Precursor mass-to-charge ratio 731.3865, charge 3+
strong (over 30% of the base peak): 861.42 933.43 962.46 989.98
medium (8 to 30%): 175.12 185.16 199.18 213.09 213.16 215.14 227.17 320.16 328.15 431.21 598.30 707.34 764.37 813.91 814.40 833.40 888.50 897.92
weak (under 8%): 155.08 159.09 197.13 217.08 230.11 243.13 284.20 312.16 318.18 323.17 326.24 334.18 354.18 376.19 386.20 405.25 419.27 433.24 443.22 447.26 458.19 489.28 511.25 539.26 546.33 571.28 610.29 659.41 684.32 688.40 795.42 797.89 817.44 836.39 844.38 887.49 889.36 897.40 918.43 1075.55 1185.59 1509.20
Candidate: IIGYVISNQQITPGPAYSNR picked at isotope +1 (45%) or IIGYVISN[Deamidated]QQITPGPAYSNR (25%) or IIGYVISNQ[Deamidated]QITPGPAYSNR (15%) or anything else (15%)
Protein match: Cell adhesion molecule CEACAM8 (CEACAM8, P31997)
Protein positions: 79-98
Organism: Homo sapiens
Marked peaks under the best match:
175.12 → y1
376.19 → y3
539.26 → y4
610.29 → y5
707.34 → y6
354.18 → y6^2+
764.37 → y7
861.42 → y8
431.21 → y8^2+
962.46 → y9
1075.55 → y10
227.17 → b2
284.20 → b3
447.26 → b4
546.33 → b5
659.41 → b6
844.38 → y8-NH3
1185.59 → y11-H2O
814.40 → y15-H2O^2+
199.18 → a2
419.27 → a4
155.08 → int(PG)
185.16 → int(VI-CO)
197.13 → int(IT-H2O)
213.16 → int(VI)
215.14 → int(IT)
320.16 → int(GYV)
323.17 → int(PGPA)
334.18 → int(IGY)
433.24 → int(IGYV)
443.22 → int(ISNQ)
458.19 → int(SNQQ)

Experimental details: The analysed material came from Homo sapiens. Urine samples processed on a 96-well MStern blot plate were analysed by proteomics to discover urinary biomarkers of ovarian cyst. Protein cleavage by trypsin. Frag. method: HCD.